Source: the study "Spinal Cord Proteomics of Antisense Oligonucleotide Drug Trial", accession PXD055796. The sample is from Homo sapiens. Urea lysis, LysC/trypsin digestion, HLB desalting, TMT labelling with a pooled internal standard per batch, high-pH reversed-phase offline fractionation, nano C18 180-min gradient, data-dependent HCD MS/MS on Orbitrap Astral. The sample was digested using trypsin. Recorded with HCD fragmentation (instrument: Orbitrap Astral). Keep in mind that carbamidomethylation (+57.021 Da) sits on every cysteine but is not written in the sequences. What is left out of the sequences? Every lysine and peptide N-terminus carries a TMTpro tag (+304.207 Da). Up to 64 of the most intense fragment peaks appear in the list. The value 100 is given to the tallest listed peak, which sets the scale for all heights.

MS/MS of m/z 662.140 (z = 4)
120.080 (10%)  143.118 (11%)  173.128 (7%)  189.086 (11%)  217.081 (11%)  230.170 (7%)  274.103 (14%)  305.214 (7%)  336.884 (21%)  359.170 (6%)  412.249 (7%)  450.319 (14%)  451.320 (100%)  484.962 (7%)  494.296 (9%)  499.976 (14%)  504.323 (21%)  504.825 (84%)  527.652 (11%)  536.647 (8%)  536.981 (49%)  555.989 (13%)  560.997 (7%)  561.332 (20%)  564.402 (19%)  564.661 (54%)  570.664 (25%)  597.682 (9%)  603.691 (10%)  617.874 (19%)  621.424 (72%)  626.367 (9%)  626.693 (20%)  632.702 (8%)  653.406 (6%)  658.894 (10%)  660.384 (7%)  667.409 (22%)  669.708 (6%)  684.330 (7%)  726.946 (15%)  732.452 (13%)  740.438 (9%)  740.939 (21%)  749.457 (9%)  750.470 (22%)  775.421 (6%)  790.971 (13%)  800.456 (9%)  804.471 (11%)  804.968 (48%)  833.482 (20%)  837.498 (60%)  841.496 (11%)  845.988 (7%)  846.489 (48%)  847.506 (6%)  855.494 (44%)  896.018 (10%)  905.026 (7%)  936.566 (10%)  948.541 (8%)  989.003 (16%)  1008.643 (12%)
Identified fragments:
m/z 451.320: y1
m/z 564.402: y2
m/z 621.424: y3
m/z 750.470: y4
m/z 837.498: y5
m/z 936.566: y6
m/z 1008.643: b3
m/z 504.825: b3++
m/z 336.884: b3+++
m/z 617.874: b5++
m/z 412.249: b5+++
m/z 667.409: b6++
m/z 740.939: b7++
m/z 494.296: b7+++
m/z 804.968: b8++
m/z 536.981: b8+++
m/z 855.494: b9++
m/z 570.664: b9+++
m/z 905.026: b10++
m/z 603.691: b10+++
m/z 948.541: b11++
m/z 632.702: b11+++
m/z 732.452: y4-H2O
m/z 658.894: b6-NH3++
m/z 846.489: b9-H2O++
m/z 896.018: b10-H2O++
m/z 189.086: int SE-CO
m/z 217.081: int SE
m/z 274.103: int SEG
m/z 120.080: imm F
m/z 305.214: cleaved tag
Likeliest peptide: RKDPEVFQTVSEGLK - very strong
Molecular formula: C100[13C]21H200N24[15N]6O34
Theoretical neutral mass: 2644.5370 Da
Explained intensity: 67%
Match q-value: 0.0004
Source protein: EH domain-containing protein 3 (EHD3, Q9NZN3)
Location: 12-26
Taxon: Homo sapiens
Neutral mass: 2644.531 Da
Order not fixed by the main ion series: R1-D3, P4-E5